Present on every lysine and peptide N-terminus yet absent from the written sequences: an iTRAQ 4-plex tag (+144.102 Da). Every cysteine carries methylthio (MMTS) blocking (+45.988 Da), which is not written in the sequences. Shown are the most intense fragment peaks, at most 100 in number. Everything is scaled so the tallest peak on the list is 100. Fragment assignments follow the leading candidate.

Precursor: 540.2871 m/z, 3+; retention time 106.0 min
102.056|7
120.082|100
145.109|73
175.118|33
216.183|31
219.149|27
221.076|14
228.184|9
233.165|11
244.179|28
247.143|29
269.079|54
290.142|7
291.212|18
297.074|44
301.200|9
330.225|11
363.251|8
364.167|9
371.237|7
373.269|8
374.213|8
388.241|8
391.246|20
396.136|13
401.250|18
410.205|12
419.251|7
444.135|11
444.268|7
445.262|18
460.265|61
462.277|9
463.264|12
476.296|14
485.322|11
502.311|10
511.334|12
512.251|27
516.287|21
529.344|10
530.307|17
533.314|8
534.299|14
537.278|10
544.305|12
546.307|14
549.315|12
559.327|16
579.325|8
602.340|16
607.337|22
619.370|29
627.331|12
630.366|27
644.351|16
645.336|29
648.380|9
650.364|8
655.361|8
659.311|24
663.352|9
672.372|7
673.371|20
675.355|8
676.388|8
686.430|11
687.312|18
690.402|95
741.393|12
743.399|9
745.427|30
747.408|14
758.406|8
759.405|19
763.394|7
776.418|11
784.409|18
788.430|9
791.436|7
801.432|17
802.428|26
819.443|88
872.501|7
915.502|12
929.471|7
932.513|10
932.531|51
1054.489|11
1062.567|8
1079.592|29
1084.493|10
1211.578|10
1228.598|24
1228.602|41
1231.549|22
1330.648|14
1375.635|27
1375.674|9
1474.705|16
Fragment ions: 102.056 [imm(E)]; 120.082 [imm(F)]; 145.109 [intact tag]; 175.118 [y(1)]; 216.183 [a(1)]; 244.179 [b(1)]; 290.142 [y(2)]; 363.251 [a(2)]; 391.246 [b(2)]; 410.205 [y(9)^3]; 512.251 [a(3)]; 516.287 [internal AGKD]; 530.307 [internal EAGK]; 602.340 [y(4)-17]; 619.370 [y(4)]; 673.371 [y(5)-17]; 687.312 [b(4)]; 690.402 [y(5)]; 801.432 [y(6)-18]; 802.428 [y(6)-17]; 819.443 [y(6)]; 915.502 [y(7)-17]; 932.531 [y(7)]; 1062.567 [y(8)-17]; 1079.592 [y(8)]; 1211.578 [y(9)-17]; 1228.598 [y(9)]; 1375.674 [y(10)]
Rank 1: VFCFIEAGKDR (almost certain, 99%)
Modified residues: only the fixed ones
Calculated mass: 1617.8251 Da
Mass error: +8.9 ppm
Intensity explained: 43%
Cleavages seen: 9 of 10
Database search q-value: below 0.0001
Observed mass: 1617.839 Da

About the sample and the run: Sample species: Acidithiobacillus ferrooxidans ATCC 53993. Conditions of this sample: strain: ATCC 53993; material: cells; itraq mix: control (114), adapted to 100 mM CdSO4 (115), 60 min shock in 75 mM CdSO4 (116). The peptides result from digestion with trypsin. MS instrument: TripleTOF 5600.